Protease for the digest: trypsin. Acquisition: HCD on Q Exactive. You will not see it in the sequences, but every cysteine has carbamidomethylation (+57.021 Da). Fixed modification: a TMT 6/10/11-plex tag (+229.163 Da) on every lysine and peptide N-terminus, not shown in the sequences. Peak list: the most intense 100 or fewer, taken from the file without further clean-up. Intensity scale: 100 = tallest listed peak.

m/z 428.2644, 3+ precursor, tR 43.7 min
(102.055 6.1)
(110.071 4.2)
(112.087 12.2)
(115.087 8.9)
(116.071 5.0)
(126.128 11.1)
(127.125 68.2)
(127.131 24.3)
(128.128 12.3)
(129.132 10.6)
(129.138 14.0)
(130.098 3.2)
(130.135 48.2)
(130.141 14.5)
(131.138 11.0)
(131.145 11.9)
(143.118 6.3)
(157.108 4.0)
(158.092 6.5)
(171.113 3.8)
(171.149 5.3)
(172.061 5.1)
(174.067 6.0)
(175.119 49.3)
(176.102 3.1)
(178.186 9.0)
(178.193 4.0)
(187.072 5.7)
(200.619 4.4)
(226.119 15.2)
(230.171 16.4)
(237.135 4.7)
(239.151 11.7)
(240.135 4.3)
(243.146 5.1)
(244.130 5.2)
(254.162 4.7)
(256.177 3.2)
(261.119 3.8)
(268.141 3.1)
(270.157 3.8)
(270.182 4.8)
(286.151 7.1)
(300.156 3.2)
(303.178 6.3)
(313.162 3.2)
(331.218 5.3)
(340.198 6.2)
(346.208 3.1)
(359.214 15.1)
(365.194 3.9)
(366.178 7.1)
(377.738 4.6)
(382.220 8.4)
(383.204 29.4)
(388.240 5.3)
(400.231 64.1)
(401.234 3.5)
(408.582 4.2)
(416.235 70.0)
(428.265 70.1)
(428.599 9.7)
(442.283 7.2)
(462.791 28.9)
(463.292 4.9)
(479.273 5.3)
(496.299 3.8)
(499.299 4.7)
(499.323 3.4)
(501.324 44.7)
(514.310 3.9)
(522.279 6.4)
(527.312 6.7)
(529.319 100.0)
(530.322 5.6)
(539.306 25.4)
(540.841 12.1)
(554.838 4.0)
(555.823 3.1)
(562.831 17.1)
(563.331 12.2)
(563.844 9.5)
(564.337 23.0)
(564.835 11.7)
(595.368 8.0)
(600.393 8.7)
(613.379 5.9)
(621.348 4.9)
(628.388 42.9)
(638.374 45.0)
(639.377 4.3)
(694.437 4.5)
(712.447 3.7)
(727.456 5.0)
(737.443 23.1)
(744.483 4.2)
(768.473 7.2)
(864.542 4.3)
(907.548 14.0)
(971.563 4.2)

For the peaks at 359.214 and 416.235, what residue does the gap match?
Gap of 57.021 observed, consistent with residue mass 57.021 for glycine (G).

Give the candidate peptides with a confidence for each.
EGLVVRPQR (prob. 99%)

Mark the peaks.
102.055 E immonium | 112.087 R-NH3 immonium | 126.128 tag reporter | 127.125 tag reporter | 127.131 tag reporter | 128.128 tag reporter | 129.132 tag reporter | 129.138 tag reporter | 130.135 tag reporter | 130.141 tag reporter | 131.138 tag reporter | 131.145 tag reporter | 143.118 int(GL-CO) | 157.108 y1-H2O | 158.092 y1-NH3 | 171.113 int(GL) | 175.119 y1 | 200.619 y3 2+ | 226.119 int(PQ) | 230.171 tag ion | 254.162 int(RP) | 256.177 int(VR) | 270.157 y4-NH3 2+ | 270.182 int(GLV) | 286.151 y2-NH3 | 303.178 y2 | 331.218 a1 | 359.214 b1 | 377.738 y6 2+ | 382.220 y3-H2O | 383.204 y3-NH3 | 388.240 a2 | 400.231 y3 | 401.234 y3 iso1 | 416.235 b2 | 428.265 precursor 3+ | 428.599 precursor 3+ iso1 | 442.283 b6 2+ | 462.791 y8 2+ | 463.292 y8 2+ iso1 | 501.324 a3 | 529.319 b3 | 530.322 b3 iso1 | 539.306 y4-NH3 | 554.838 b8 2+ | 600.393 a4 | 628.388 b4 | 638.374 y5-NH3 | 639.377 y5-NH3 iso1 | 727.456 b5 | 737.443 y6-NH3 | 907.548 y8-NH3

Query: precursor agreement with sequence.
The error is -0.5 ppm relative to the theoretical m/z of 428.2646.

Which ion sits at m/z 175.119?
That's y1 at m/z 175.119, in other words the last residue (R), charge 1+.